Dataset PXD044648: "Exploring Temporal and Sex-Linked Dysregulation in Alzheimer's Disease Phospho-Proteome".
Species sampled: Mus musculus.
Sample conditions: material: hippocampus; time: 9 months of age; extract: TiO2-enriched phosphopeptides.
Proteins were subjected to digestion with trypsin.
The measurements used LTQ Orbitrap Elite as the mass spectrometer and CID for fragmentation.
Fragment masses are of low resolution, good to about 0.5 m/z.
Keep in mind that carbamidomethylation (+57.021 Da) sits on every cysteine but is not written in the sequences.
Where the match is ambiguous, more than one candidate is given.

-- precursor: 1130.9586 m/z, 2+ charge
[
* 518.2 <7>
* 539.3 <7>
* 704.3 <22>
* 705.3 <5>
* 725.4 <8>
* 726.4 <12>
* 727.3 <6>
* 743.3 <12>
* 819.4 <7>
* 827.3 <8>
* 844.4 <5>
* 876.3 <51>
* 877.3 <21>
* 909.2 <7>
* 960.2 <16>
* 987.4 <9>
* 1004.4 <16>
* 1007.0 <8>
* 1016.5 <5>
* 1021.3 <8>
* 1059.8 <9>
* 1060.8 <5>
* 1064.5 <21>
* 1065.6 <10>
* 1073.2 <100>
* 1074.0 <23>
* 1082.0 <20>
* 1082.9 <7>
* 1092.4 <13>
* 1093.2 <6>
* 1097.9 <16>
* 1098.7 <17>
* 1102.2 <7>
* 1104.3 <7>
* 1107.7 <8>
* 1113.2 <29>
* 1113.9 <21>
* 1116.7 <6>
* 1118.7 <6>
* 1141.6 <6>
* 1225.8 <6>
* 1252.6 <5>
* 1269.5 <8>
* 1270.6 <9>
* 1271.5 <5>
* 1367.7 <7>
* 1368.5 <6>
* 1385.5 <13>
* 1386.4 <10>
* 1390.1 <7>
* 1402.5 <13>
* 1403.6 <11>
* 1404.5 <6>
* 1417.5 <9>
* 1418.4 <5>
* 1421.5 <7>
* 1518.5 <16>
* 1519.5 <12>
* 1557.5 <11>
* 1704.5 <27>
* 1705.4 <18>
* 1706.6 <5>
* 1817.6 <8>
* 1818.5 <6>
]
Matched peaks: [(518.2, "y4"), (704.3, "y6"), (819.4, "y7"), (876.3, "y8"), (1004.4, "y9"), (1417.5, "y12"), (1518.5, "y13"), (1704.5, "y14"), (1817.6, "y15"), (1016.5, "y17 2+"), (1073.2, "y18 2+"), (743.3, "b6"), (844.4, "b7"), (1385.5, "b11"), (1557.5, "b13"), (987.4, "y9-NH3"), (1064.5, "y18-H2O 2+"), (539.3, "b5-H2O"), (725.4, "b6-H2O"), (726.4, "b6-NH3"), (827.3, "b7-NH3"), (1082.0, "precursor-H3PO4 2+"), (705.3, "y6 M+1"), (727.3, "b6-NH3 M+1"), (877.3, "y8 M+1"), (1386.4, "b11 M+1"), (1418.4, "y12 M+1"), (1519.5, "y13 M+1"), (1705.4, "y14 M+1"), (1818.5, "y15 M+1")]
Proposed sequence: DNLTLWTS(ph)DMQGDGEEQNK
Probability correct: 99%
Close rivals: n/a
PTMs: phosphorylation on S8
Molecular formula: C89H138N25O40PS
Calculated monoisotopic mass: 2259.8991 Da
Error: +1.6 ppm
Bonds covered: 11 of 18
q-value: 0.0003
Protein match: 14-3-3 protein epsilon (Ywhae, P62259)
Order not shown by the fragments: L3-T4, S8-M10, G14-E15, E16-K19